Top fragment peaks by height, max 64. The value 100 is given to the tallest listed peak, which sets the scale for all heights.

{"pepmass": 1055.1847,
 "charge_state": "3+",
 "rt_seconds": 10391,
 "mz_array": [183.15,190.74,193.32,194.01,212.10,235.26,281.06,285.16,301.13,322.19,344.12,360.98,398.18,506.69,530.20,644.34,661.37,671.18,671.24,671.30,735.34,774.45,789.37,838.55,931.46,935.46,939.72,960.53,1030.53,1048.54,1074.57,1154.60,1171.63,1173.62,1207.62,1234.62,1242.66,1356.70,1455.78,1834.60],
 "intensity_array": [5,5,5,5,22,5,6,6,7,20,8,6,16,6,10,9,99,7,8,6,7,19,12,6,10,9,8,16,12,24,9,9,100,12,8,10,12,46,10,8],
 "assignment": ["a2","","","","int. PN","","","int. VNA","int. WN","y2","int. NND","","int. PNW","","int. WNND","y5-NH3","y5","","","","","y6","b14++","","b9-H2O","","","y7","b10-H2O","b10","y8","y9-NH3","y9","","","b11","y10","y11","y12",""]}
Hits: {"LPSEVHGQTVWNNDMVNAPNWLPIEFR": 0.90}
Mods: none | Formula: C143H211N39O41S | Mass error: -0.7 ppm | Bonds covered: 12 of 26 | From protein: Hydrolase, haloacid dehalogenase-like family (CT1315, Q8KCU5) | Position in protein: 312-338 | Taxon: Chlorobaculum tepidum

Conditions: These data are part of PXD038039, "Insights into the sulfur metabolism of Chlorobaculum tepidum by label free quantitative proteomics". The sample was prepared from Chlorobaculum tepidum TLS. The proteins underwent trypsin digestion. Fragmentation | HCD.